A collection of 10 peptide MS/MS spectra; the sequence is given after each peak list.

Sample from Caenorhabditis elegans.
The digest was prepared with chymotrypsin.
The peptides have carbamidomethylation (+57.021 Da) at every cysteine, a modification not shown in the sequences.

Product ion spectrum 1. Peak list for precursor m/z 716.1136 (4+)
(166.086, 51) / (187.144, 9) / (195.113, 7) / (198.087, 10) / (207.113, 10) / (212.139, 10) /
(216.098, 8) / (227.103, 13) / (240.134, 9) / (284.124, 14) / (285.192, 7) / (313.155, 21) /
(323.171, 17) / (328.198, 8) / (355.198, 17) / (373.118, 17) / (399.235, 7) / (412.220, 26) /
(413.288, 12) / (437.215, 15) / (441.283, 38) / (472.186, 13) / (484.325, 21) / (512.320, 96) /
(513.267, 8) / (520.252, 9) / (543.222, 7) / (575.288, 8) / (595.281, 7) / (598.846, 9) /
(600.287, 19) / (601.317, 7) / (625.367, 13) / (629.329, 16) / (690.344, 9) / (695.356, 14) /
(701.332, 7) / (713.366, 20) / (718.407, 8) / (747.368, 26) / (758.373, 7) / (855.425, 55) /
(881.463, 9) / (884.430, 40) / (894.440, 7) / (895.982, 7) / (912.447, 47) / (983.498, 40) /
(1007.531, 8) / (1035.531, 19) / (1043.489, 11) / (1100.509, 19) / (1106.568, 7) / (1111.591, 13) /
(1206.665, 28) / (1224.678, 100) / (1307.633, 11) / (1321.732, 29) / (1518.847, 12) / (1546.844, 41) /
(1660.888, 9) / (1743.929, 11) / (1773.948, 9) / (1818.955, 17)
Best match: KAGAIAPCDVKLPPQNTGMGPEKTSFF [99%]
Calculated mass: 2860.4252 Da; Mass error: +0.0 ppm; Intensity explained: 81%; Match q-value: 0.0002; Precursor neutral mass: 2860.425 Da; Specificity: one end was not made by the enzyme
Fragment ions: 166.086 y1; 195.113 internal PP; 198.087 internal NT-H2O; 212.139 b5-H2O++; 216.098 internal NT; 227.103 internal PE; 240.134 b3-NH3; 284.124 internal GPE; 313.155 y2; 323.171 internal PPQ; 328.198 b4; 355.198 internal PEK; 373.118 internal PCD; 412.220 internal GPEK; 413.288 a5; 437.215 internal PPQN; 441.283 b5; 472.186 internal PCDV; 484.325 a6; 512.320 b6; 595.281 internal PPQNTG; 629.329 y5; 690.344 internal PEKTSF; 713.366 internal PCDVKL; 758.373 y6; 855.425 y7; 881.463 b17++; 884.430 b9; 894.440 y8-H2O; 912.447 y8; 983.498 b10; 1043.489 y9; 1100.509 y10; 1111.591 b11; 1206.665 b12-H2O; 1224.678 b12; 1321.732 b13; 1518.847 a15; 1546.844 b15; 1660.888 b16; 1743.929 b17-H2O; 1818.955 b18

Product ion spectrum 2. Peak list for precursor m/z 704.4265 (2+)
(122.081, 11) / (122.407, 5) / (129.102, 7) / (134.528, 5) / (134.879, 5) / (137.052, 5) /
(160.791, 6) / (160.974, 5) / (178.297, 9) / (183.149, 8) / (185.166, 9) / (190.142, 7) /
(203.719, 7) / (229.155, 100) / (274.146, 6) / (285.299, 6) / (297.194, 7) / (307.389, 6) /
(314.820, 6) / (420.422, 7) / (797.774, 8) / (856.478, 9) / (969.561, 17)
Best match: KISAIDDLLPLPI [90%]
Calculated mass: 1406.8385 Da; Mass error: -0.0 ppm; Intensity explained: 49%; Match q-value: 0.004; Precursor neutral mass: 1406.838 Da; Specificity: one end was not made by the enzyme
Fragment ions: 229.155 y2; 856.478 b8; 969.561 b9

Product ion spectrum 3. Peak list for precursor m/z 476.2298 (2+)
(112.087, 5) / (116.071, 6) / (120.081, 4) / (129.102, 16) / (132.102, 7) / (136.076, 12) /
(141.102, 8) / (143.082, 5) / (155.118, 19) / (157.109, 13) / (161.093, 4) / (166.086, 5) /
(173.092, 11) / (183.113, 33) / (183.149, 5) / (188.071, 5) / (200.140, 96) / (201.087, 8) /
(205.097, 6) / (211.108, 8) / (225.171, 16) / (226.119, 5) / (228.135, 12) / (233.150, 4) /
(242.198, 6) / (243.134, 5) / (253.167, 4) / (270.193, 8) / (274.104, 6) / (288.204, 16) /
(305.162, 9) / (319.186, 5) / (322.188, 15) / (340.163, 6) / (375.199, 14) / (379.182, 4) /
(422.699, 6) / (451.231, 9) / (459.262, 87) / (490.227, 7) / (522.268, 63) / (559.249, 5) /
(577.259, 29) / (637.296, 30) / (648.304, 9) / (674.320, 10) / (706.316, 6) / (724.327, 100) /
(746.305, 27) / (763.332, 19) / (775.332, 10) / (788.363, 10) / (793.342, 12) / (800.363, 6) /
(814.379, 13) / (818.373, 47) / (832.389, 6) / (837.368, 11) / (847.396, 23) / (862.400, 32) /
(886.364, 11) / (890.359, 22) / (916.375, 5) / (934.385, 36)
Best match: NLSDAERF [99%]
Calculated mass: 950.4458 Da; Mass error: -0.7 ppm; Intensity explained: 35%; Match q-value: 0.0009; Precursor neutral mass: 950.445 Da; Specificity: one end was not made by the enzyme
Fragment ions: 112.087 immonium R-NH3; 120.081 immonium F; 166.086 y1; 200.140 a2; 211.108 b2-NH3; 228.135 b2; 274.104 internal SDA; 305.162 y2-NH3; 322.188 y2; 451.231 y3; 522.268 y4; 637.296 y5; 706.316 y6-H2O; 724.327 y6

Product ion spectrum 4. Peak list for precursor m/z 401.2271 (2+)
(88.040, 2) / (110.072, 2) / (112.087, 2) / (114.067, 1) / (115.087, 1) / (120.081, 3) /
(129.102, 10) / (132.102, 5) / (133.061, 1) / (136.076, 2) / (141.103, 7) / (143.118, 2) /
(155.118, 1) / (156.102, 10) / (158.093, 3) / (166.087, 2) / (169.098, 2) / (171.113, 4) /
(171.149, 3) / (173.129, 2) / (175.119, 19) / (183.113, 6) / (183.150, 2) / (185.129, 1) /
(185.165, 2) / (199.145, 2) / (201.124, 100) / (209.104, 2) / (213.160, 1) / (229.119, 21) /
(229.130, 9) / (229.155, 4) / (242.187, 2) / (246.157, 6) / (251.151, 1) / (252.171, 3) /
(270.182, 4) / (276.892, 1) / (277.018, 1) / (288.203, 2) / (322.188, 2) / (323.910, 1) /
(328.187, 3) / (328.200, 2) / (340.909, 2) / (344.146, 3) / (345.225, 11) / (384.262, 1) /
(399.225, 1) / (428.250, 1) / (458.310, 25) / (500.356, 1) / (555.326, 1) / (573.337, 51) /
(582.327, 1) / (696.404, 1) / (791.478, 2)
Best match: DIDLVAR [99%]
Calculated mass: 800.4392 Da; Mass error: +0.5 ppm; Intensity explained: 74%; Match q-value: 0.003; Precursor neutral mass: 800.440 Da; Specificity: one end was not made by the enzyme
Fragment ions: 88.040 a1; 112.087 immonium R-NH3; 143.118 internal VA-CO; 158.093 y1-NH3; 171.113 internal VA; 175.119 y1; 185.165 internal LV-CO; 201.124 a2; 213.160 internal LV; 229.119 b2; 229.130 y2-NH3; 246.157 y2; 328.187 internal DLV; 328.200 y3-NH3; 344.146 b3; 345.225 y3; 399.225 internal DLVA; 458.310 y4; 555.326 y5-H2O; 573.337 y5

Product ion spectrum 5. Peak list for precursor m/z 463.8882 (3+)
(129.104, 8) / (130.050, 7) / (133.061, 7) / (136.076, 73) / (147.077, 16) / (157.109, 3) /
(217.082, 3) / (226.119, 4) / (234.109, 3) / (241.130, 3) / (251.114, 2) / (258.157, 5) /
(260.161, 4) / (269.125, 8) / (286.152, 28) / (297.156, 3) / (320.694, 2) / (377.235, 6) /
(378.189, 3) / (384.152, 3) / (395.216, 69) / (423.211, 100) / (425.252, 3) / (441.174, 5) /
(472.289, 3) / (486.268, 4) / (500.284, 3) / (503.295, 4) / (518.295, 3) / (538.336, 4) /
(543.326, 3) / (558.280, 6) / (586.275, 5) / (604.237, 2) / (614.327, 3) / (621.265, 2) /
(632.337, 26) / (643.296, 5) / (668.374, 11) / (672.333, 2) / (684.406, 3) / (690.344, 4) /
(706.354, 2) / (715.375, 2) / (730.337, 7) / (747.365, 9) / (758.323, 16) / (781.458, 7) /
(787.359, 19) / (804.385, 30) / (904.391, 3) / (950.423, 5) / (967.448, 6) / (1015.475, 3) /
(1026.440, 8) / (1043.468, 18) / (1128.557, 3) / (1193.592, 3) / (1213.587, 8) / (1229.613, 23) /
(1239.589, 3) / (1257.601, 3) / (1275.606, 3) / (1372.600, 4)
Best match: REHYGDERITN [99%]
Calculated mass: 1388.6433 Da; Mass error: -0.4 ppm; Intensity explained: 78%; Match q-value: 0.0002; Precursor neutral mass: 1388.643 Da; Specificity: one end was not made by the enzyme
Fragment ions: 133.061 y1; 136.076 immonium Y; 217.082 y2-NH3; 234.109 y2; 258.157 a2; 269.125 b2-NH3; 286.152 b2; 395.216 a3; 423.211 b3; 486.268 y4-NH3; 500.284 internal ERIT; 503.295 y4; 558.280 a4; 586.275 b4; 614.327 y5-H2O; 632.337 y5; 643.296 b5; 730.337 y6-NH3; 747.365 y6; 758.323 b6; 787.359 y7-NH3; 804.385 y7; 950.423 y8-NH3; 967.448 y8; 1015.475 a8; 1026.440 b8-NH3; 1043.468 b8; 1229.613 a10; 1239.589 b10-H2O; 1257.601 b10

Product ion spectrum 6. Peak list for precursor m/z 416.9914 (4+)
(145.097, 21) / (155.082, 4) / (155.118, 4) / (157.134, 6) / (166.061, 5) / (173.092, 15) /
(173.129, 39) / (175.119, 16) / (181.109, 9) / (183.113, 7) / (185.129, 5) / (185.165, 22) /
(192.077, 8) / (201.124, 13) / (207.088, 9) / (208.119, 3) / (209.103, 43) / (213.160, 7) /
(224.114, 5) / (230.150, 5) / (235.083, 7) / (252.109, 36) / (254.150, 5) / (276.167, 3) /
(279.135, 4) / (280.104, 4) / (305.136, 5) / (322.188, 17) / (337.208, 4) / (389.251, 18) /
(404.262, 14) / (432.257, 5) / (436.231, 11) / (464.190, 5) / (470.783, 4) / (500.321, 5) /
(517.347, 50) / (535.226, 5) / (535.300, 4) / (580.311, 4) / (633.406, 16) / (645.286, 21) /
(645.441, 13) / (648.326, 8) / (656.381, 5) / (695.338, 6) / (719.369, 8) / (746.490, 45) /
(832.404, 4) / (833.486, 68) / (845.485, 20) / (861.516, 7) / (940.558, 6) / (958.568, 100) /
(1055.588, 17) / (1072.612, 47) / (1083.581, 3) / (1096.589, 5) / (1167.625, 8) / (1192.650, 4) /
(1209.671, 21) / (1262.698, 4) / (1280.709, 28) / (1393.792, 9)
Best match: ATVIAHNPDTKKTRI [99%]
Calculated mass: 1663.9370 Da; Mass error: -0.3 ppm; Intensity explained: 70%; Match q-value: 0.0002; Precursor neutral mass: 1663.936 Da; Specificity: one end was not made by the enzyme
Fragment ions: 145.097 a2; 155.082 b2-H2O; 157.134 internal IA-CO; 173.092 b2; 173.129 internal TV-CO; 181.109 internal AH-CO; 183.113 internal TV-H2O; 185.129 internal IA; 185.165 internal VI-CO; 201.124 internal TV; 209.103 internal AH; 213.160 internal VI; 224.114 internal HN-CO; 230.150 internal TK; 252.109 internal HN; 254.150 b3-H2O; 322.188 internal IAH; 389.251 y3; 436.231 internal IAHN; 464.190 internal HNPD; 470.783 y8-H2O++; 500.321 y4-NH3; 517.347 y4; 645.441 y5; 746.490 y6; 861.516 y7; 940.558 y8-H2O; 958.568 y8; 1055.588 y9-NH3; 1072.612 y9; 1192.650 y10-NH3; 1209.671 y10; 1262.698 y11-H2O; 1280.709 y11; 1393.792 y12

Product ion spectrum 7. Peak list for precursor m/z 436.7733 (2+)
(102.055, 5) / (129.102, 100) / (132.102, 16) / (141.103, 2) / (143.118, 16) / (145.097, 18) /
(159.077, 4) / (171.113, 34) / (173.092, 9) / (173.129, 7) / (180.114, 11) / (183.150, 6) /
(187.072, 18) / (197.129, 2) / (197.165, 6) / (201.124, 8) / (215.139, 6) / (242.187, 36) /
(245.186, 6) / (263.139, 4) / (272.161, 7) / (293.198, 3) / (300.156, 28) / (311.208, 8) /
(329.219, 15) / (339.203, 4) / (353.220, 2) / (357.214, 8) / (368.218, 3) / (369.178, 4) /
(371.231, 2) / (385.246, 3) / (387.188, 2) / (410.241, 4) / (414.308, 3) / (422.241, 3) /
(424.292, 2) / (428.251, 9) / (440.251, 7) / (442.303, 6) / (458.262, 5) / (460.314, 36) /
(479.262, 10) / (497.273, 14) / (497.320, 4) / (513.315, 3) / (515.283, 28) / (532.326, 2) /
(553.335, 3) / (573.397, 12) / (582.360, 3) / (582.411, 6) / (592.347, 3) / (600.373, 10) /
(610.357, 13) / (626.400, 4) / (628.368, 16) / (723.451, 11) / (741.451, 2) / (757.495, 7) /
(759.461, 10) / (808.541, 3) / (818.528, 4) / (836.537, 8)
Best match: IGEIKSLL [90%]
Calculated mass: 871.5379 Da; Mass error: -6.7 ppm; Intensity explained: 39%; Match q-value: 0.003; Precursor neutral mass: 871.532 Da; Specificity: one end was not made by the enzyme
Fragment ions: 102.055 immonium E; 132.102 y1; 143.118 a2; 171.113 b2; 245.186 y2; 272.161 a3; 300.156 b3; 311.208 internal IKS-H2O; 329.219 internal IKS; 371.231 b7++; 428.251 internal GEIK; 442.303 y4-H2O; 458.262 internal EIKS; 460.314 y4; 573.397 y5; 600.373 a6; 610.357 b6-H2O; 628.368 b6; 741.451 b7; 759.461 y7

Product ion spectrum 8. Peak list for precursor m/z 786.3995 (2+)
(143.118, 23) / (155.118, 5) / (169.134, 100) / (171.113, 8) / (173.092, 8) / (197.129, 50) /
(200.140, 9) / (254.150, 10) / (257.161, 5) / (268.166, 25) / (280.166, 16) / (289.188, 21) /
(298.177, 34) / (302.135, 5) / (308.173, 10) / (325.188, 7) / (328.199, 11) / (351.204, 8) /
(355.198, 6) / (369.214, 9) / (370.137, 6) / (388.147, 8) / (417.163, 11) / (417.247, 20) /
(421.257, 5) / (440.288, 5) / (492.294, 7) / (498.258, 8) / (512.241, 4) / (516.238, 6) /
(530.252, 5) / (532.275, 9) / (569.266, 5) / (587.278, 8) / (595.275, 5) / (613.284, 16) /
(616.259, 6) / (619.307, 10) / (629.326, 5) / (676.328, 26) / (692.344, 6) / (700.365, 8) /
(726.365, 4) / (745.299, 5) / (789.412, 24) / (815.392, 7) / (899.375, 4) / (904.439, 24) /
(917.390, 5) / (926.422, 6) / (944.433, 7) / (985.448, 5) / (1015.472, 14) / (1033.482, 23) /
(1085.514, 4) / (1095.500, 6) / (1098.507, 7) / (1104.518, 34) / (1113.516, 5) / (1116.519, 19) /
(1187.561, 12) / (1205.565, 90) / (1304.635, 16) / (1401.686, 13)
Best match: GLPVTAEDLGSDGAKAA [99%]
Calculated mass: 1570.7839 Da; Mass error: +0.4 ppm; Intensity explained: 76%; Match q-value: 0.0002; Precursor neutral mass: 1570.784 Da; Specificity: one end was not made by the enzyme
Fragment ions: 143.118 a2; 169.134 internal PV-CO; 171.113 b2; 173.092 internal TA; 197.129 internal PV; 200.140 internal AK; 257.161 internal GAK; 268.166 b3; 280.166 internal PVT-H2O; 289.188 y3; 298.177 internal PVT; 302.135 internal TAE; 328.199 internal GAKA; 369.214 internal PVTA; 417.163 internal TAED; 417.247 y5; 498.258 internal PVTAE; 532.275 y6; 613.284 internal PVTAED; 619.307 y7; 676.328 y8; 692.344 y15-H2O++; 789.412 y9; 904.439 y10; 1015.472 y11-H2O; 1033.482 y11; 1104.518 y12; 1187.561 y13-H2O; 1205.565 y13; 1304.635 y14; 1401.686 y15

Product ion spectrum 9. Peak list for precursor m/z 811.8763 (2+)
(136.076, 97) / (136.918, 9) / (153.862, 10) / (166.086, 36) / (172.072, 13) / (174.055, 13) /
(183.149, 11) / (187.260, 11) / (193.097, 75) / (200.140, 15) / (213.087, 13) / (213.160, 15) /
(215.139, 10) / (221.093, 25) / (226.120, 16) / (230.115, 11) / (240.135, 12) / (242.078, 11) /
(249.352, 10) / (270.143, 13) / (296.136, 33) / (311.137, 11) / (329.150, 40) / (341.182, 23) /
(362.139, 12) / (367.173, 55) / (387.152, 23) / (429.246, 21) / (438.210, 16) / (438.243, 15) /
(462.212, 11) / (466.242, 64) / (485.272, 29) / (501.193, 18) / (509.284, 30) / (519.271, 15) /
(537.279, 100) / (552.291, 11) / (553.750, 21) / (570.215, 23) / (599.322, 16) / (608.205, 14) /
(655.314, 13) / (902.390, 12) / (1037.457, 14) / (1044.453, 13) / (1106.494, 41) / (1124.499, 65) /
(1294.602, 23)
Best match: TGHAVAPSSDNSIGYF [99%]
Calculated mass: 1621.7372 Da; Mass error: +0.5 ppm; Intensity explained: 67%; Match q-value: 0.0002; Precursor neutral mass: 1621.738 Da; Specificity: one end was not made by the enzyme
Fragment ions: 136.076 immonium Y; 166.086 y1; 193.097 internal GY-CO; 221.093 internal GY; 296.136 b3; 311.137 y2-H2O; 329.150 y2; 367.173 b4; 387.152 internal PSSD; 462.212 b10++; 466.242 b5; 501.193 internal PSSDN; 509.284 a6; 519.271 b6-H2O; 537.279 b6; 553.750 b12-H2O++; 902.390 y8; 1037.457 b11; 1106.494 b12-H2O; 1124.499 b12; 1294.602 b14

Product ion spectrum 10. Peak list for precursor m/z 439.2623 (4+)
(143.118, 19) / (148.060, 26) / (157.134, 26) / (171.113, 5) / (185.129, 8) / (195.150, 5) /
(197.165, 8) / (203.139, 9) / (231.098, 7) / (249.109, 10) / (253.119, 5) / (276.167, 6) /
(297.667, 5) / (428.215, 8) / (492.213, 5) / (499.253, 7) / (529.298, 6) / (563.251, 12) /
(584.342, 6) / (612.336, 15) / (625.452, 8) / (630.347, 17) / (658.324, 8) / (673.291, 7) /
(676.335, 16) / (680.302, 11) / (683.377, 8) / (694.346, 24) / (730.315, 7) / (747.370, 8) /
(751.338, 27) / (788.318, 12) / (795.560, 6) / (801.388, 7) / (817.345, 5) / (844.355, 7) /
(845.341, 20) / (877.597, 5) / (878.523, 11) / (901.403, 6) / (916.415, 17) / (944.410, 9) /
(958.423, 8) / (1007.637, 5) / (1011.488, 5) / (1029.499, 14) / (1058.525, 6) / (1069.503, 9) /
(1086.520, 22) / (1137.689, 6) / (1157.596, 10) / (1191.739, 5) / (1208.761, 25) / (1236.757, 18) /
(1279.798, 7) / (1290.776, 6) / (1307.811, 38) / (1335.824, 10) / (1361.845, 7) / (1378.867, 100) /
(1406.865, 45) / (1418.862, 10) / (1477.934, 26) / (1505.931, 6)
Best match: AVKIRVKPDRSGVVTE [90%]
Calculated mass: 1753.0210 Da; Mass error: -0.5 ppm; Intensity explained: 31%; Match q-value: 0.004; Precursor neutral mass: 1753.020 Da; Specificity: one end was not made by the enzyme
Fragment ions: 143.118 a2; 148.060 y1; 171.113 b2; 231.098 y2-H2O; 249.109 y2; 795.560 b7; 1007.637 b9; 1290.776 b12-NH3; 1378.867 a13; 1406.865 b13; 1477.934 a14; 1505.931 b14